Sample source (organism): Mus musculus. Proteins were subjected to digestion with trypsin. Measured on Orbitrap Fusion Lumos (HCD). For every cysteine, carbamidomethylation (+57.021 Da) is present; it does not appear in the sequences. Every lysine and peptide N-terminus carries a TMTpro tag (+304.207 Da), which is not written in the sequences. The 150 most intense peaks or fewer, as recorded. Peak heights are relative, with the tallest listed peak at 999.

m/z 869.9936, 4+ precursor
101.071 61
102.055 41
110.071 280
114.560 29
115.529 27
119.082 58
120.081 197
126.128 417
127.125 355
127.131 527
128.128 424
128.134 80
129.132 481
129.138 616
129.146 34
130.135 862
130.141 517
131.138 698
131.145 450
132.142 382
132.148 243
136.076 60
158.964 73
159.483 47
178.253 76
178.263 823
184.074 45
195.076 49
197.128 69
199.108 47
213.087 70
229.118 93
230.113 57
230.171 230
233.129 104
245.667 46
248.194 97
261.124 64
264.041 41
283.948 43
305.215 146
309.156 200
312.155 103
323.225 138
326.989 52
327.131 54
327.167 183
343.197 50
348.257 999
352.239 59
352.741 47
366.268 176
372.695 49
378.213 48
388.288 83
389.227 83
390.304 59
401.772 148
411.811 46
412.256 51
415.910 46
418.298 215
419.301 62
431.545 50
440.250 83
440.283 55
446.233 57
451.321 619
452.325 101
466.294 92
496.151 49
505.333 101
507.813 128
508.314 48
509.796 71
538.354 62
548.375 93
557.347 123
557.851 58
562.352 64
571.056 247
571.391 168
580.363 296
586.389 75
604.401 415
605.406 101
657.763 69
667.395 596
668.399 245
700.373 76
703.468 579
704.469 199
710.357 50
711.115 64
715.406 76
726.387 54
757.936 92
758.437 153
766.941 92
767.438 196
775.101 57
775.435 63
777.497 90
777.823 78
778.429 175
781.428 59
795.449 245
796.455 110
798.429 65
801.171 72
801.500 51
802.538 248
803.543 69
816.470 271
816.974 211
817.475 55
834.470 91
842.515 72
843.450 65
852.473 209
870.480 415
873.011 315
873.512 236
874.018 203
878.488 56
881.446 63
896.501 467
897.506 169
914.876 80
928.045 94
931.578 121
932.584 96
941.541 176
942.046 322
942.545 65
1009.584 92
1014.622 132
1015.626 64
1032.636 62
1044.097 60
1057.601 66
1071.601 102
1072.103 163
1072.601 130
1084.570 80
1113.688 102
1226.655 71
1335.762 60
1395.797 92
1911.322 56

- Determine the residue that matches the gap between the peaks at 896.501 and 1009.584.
  Between the peaks lies a gap of 113.083, matching leucine or isoleucine (L/I), for which the residue mass is 113.084.

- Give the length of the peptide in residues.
  Number of residues: 25.

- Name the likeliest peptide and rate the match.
  ISVVVETVYTHVLHPYPTQITQSEK (0.99)

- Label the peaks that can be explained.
  imm(Q) = 101.071, imm(E) = 102.055, imm(H) = 110.071, tag reporter = 126.128, tag reporter = 127.125, tag reporter = 127.131, tag reporter = 128.128, tag reporter = 128.134, tag reporter = 129.132, tag reporter = 129.138, tag reporter = 130.135, tag reporter = 130.141, tag reporter = 131.138, tag reporter = 131.145, tag reporter = 132.142, tag reporter = 132.148, imm(Y) = 136.076, int PT = 199.108, int VE = 229.118, int TQ = 230.113, int PY-28 = 233.129, int PY = 261.124, whole tag = 305.215, int PTQ-18 = 309.156, int PTQ = 327.167, int TQI = 343.197, y4-18^2 = 389.227, a1 = 390.304, b1 = 418.298, b1 13C = 419.301, int PTQI = 440.250, y1 = 451.321, y1 13C = 452.325, b2 = 505.333, y2-18 = 562.352, y2 = 580.363, b3-18 = 586.389, b3 = 604.401, b3 13C = 605.406, y3 = 667.395, y3 13C = 668.399, b4 = 703.468, b4 13C = 704.469, b11-18^2 = 757.936, b11-18^2 13C = 758.437, b11^2 = 766.941, y4-17 = 778.429, y4 = 795.449, y4 13C = 796.455, y11^2 = 798.429, b5 = 802.538, b5 13C = 803.543, b12^2 = 816.470, b12^2 13C = 816.974, b12^2 13C2 = 817.475, b13^2 = 873.011, b13^2 13C = 873.512, b13^2 13C2 = 874.018, y5-18 = 878.488, y5 = 896.501, y5 13C = 897.506, b6 = 931.578, b6 13C = 932.584, b14^2 = 941.541, b14^2 13C = 942.046, b14^2 13C2 = 942.545, y6 = 1009.584, b7-18 = 1014.622, b7-18 13C = 1015.626, b7 = 1032.636, b16^2 = 1071.601, b16^2 13C = 1072.103, b16^2 13C2 = 1072.601, b8-18 = 1113.688, b10 = 1395.797